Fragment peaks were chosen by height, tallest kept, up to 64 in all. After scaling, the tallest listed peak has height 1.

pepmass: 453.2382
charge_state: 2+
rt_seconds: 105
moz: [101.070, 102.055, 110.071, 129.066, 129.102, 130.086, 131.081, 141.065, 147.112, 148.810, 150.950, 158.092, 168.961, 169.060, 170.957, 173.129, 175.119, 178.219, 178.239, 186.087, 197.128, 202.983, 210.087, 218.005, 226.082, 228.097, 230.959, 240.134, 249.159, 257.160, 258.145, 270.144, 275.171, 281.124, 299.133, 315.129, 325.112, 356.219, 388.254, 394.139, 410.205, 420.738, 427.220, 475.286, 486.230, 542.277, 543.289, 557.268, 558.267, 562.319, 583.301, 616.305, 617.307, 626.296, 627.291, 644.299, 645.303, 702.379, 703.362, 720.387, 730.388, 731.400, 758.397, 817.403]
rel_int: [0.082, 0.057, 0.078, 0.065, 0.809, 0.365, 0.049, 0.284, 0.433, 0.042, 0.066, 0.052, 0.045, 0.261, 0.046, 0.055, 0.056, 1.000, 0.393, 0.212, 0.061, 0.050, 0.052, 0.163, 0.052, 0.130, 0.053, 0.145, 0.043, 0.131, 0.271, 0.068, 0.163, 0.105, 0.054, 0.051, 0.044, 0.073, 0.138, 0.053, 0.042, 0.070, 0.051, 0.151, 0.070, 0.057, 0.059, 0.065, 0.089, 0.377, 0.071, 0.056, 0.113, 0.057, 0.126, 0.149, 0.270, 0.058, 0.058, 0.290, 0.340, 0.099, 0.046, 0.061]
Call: ANGTSSLQK (near certain, 99%)
Modified residues: none | Cleavages seen: 6 of 8 | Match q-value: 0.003 | Measured neutral mass: 904.462 Da | Termini: one end was not made by the enzyme
Explained peaks: 101.070 (imm(Q)) | 129.102 (y1-H2O) | 130.086 (y1-NH3) | 147.112 (y1) | 158.092 (a2) | 169.060 (b2-NH3) | 186.087 (b2) | 226.082 (b3-NH3) | 257.160 (y2-H2O) | 258.145 (y2-NH3) | 275.171 (y2) | 388.254 (y3) | 475.286 (y4) | 562.319 (y5) | 702.379 (y7-H2O) | 703.362 (y7-NH3) | 720.387 (y7) | 817.403 (y8-NH3)

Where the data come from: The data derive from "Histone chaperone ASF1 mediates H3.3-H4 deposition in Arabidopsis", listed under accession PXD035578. The material is from Arabidopsis thaliana. Recorded for this sample: strain: Col-0; method: IP-MS, 140 min gradient, Orbitrap. The digesting enzyme was trypsin. For these spectra the fragmentation method was HCD.